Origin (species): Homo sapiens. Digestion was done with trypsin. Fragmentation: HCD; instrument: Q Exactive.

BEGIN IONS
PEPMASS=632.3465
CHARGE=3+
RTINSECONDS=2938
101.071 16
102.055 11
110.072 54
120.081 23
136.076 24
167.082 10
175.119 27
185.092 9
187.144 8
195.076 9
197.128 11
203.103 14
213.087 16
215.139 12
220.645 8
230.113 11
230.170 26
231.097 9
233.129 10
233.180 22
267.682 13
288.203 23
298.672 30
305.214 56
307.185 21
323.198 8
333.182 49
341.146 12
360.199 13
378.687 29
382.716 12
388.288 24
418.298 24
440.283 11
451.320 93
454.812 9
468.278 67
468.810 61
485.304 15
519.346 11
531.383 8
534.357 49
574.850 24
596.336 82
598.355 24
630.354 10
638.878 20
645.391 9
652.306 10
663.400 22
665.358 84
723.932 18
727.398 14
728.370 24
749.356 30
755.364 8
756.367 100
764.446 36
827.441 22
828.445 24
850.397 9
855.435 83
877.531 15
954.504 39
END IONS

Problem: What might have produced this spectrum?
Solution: (tmtpro)-YQC(cam)VVLTEM(ox)K(tmtpro) (99%)

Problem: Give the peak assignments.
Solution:
756.367 b3
451.320 y1
855.435 b4
596.336 b2
468.278 b1
305.214 tag ion
534.357 y2-CH4SO
954.504 b5
764.446 y4-CH4SO
598.355 y2
136.076 imm. Y
728.370 a3
828.445 y4
663.400 y3-CH4SO
827.441 a4
101.071 imm. Q
877.531 y5-CH4SO
727.398 y3
102.055 imm. E
440.283 a1

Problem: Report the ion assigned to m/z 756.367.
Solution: The ion observed at m/z 756.367 is b3. It represents the first 3 residues (YQC), charge 1+.

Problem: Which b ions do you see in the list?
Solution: b1, b2, b3, b4 and b5.